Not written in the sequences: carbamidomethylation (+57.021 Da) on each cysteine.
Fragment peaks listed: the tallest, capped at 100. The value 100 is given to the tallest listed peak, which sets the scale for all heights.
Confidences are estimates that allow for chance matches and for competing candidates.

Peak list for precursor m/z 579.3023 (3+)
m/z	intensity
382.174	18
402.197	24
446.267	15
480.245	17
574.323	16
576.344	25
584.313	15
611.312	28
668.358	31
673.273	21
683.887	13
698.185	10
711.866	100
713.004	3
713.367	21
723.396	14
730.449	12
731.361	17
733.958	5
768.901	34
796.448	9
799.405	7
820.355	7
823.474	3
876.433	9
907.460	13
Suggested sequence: IEASSGLTAEEIEKMK
Assignment confidence: possible
Not ruled out: none in contention
Observed mass: 1734.885 Da
Peak identities:
| m/z | ion |
|---|---|
| 480.25 | y8-H2O^2+ |
| 668.36 | y12^2+ |
| 711.87 | y13^2+ |

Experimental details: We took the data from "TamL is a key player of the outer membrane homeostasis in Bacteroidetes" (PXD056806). The sample was prepared from Flavobacterium johnsoniae. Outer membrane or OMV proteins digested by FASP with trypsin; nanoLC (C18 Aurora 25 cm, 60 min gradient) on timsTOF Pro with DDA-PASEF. Recorded for this sample: medium: CYE medium. The proteins were cleaved with trypsin. The experiment used timsTOF Pro as its mass spectrometer.